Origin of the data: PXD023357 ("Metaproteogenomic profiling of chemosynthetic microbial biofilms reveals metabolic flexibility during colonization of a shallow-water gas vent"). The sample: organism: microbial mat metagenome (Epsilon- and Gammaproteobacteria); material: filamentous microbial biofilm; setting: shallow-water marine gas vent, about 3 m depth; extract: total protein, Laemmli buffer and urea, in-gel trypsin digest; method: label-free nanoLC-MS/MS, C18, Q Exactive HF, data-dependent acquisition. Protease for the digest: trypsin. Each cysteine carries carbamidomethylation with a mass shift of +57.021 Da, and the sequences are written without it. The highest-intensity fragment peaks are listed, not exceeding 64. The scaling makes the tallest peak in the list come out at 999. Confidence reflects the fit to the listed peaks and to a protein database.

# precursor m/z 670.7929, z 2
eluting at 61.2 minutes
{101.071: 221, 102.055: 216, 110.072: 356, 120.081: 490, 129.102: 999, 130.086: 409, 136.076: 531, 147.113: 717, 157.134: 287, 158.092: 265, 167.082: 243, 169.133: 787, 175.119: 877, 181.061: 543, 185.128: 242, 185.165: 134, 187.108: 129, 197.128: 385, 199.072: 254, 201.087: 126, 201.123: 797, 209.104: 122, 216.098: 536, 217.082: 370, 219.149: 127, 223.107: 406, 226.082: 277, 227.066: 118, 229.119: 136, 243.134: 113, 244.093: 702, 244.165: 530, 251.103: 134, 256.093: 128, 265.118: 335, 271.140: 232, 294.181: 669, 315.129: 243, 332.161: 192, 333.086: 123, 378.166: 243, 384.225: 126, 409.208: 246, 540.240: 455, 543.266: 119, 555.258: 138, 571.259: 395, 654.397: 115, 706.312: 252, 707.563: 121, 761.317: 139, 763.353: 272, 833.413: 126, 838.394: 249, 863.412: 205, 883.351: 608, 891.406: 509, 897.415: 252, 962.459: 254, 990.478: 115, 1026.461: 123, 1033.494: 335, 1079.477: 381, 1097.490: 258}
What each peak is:
101.07: Imm-Q
102.06: Imm-E
120.08: Imm-F
129.10: y1-H2O
130.09: y1-NH3
147.11: y1
216.10: a2
226.08: b2-H2O
227.07: b2-NH3
244.09: b2
294.18: y2
315.13: b3
540.24: y9-H2O++
555.26: y4
833.41: y7-CH4SO
897.42: y7
962.46: y8-CH4SO
1026.46: y8
1033.49: y9-CH4SO
1079.48: y9-H2O
1097.49: y9
Leading candidate: NEAEDVQNM[Oxidation]FK
Estimated confidence: 0.99
Modifications: oxidation on M9; Molecular formula: C55H85N15O22S; Calculated mass: 1339.5714 Da; Intensity explained: 39%; Backbone bonds with an ion: 6 of 10; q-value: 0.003; Observed mass: 1339.571 Da; Order not shown by the fragments: N1-E2, D5-Q7, N8-M9